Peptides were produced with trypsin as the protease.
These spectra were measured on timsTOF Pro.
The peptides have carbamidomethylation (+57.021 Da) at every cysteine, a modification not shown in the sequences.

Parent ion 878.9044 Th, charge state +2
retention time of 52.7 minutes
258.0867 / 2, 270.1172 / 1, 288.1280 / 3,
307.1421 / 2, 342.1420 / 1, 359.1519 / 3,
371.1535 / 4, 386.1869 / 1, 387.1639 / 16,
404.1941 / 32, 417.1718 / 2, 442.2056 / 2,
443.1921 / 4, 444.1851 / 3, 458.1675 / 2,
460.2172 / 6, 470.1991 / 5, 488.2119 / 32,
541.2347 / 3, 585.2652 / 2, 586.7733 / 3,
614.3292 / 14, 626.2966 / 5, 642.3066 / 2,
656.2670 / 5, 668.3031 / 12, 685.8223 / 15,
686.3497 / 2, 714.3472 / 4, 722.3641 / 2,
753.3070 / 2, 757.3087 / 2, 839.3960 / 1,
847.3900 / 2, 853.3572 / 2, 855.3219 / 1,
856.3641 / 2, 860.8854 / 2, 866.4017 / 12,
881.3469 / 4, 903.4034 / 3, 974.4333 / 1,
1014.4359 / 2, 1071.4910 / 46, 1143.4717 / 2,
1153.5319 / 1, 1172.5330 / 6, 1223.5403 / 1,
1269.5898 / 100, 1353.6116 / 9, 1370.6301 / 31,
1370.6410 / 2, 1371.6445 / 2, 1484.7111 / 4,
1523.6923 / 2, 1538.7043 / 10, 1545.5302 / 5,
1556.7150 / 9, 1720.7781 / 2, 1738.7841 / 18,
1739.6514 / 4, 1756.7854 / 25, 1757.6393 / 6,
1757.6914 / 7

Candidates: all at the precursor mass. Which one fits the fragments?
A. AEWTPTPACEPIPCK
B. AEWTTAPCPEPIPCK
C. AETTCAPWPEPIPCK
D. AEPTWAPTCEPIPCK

Chosen: A (AEWTPTPACEPIPCK). Matched b and y ions by option: 18 for A, 12 for B, 7 for C and 11 for D.

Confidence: high
Peak identities: 1269.5898 -> y11; 1071.4910 -> y9; 404.1941 -> y3; 488.2119 -> b4; 1756.7854 -> precursor; 387.1639 -> b3; 685.8223 -> y12²⁺; 614.3292 -> y5; 668.3031 -> b6-H2O; 1538.7043 -> y13-H2O; 1353.6116 -> b12; 1556.7150 -> y13; 1172.5330 -> y10; 460.2172 -> a4; 656.2670 -> internal PTPACE; 470.1991 -> b4-H2O; 626.2966 -> y11-H2O²⁺; 903.4034 -> y7; 586.7733 -> y10²⁺; 1014.4359 -> b9; 585.2652 -> b5; 458.1675 -> internal PACE; 417.1718 -> internal EWT; 1143.4717 -> b10; 1371.6445 -> y12 isotope; 1370.6410 -> y12; 307.1421 -> y2; 974.4333 -> y8; 386.1869 -> y3-H2O